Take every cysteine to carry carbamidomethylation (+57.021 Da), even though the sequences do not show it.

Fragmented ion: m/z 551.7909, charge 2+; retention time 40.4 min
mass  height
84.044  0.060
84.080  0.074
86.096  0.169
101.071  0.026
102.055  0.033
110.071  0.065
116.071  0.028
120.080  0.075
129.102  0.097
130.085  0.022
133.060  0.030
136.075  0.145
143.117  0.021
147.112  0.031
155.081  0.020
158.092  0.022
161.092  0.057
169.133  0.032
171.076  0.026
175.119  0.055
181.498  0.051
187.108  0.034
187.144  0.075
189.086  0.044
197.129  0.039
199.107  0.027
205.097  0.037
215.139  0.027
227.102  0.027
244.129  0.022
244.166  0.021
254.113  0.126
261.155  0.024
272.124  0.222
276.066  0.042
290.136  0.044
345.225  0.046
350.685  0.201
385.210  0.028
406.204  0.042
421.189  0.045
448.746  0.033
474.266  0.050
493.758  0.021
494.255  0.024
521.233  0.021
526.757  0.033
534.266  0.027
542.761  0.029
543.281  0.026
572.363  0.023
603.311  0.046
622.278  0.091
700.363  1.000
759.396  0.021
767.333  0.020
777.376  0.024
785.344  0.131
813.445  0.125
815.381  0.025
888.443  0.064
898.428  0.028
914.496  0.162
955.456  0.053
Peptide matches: {"TSTLPEELGR": "99%"}
Modifications: none; Molecular formula: C46H79N13O18; Calculated mass: 1101.5666 Da; Bonds covered: 7 of 9; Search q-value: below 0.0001; Protein: Phospholipid-transporting ATPase (TGME49_224190, S8EX48); Order taken from the database: T1-S2, L8-G9
Peaks accounted for: 175.12: y1; 345.23: y3; 474.27: y4; 603.31: y5; 700.36: y6; 350.69: y6++; 813.45: y7; 914.50: y8; 189.09: b2; 290.14: b3; 158.09: y1-NH3; 448.75: y8-H2O++; 171.08: b2-H2O; 272.12: b3-H2O; 385.21: b4-H2O; 161.09: a2; 543.28: parent-NH3++; 187.14: int TL-CO; 197.13: int TL-H2O; 199.11: int PE-CO; 215.14: int TL; 227.10: int PE; 84.04: immonium E-H2O; 86.10: immonium L/I; 102.06: immonium E

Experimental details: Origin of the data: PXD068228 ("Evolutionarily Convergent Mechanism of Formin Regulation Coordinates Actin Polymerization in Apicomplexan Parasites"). The sample derives from Toxoplasma gondii ME49. Protein cleavage by trypsin. Run on Orbitrap Eclipse.